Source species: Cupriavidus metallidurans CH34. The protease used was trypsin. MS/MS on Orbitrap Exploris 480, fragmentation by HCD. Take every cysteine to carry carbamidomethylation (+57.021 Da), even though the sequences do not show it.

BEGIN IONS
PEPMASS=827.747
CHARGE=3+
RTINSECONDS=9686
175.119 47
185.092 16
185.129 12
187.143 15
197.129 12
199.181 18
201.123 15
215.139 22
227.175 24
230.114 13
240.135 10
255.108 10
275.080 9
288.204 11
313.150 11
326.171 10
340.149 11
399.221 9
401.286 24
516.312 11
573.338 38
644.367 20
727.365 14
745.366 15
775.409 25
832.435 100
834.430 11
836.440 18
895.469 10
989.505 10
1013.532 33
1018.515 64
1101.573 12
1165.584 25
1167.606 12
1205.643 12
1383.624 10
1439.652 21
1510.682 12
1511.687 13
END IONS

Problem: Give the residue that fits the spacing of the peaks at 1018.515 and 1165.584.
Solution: The spacing of 147.069 matches phenylalanine (F), whose residue mass is 147.068.

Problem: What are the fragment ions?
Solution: y1 175.119, y2 288.204, y3 401.286, y4 516.312, y5 644.367, y6 775.409, y7 832.435, y8 1018.515, y9 1165.584, y12 1439.652, y13 1510.682, b7 745.366, b2-H2O 185.092, b3-H2O 313.150, b7-H2O 727.365, int AI 185.129, int IL-CO 199.181, int IL 227.175, int TQ 230.114, int GGC 275.080, y13 iso1 1511.687

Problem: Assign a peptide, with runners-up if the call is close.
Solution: TTQIETAILAGGCFWGMQDLLR
Match probability: 99%

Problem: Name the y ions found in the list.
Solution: y1, y2, y3, y4, y5, y6, y7, y8, y9, y12 and y13.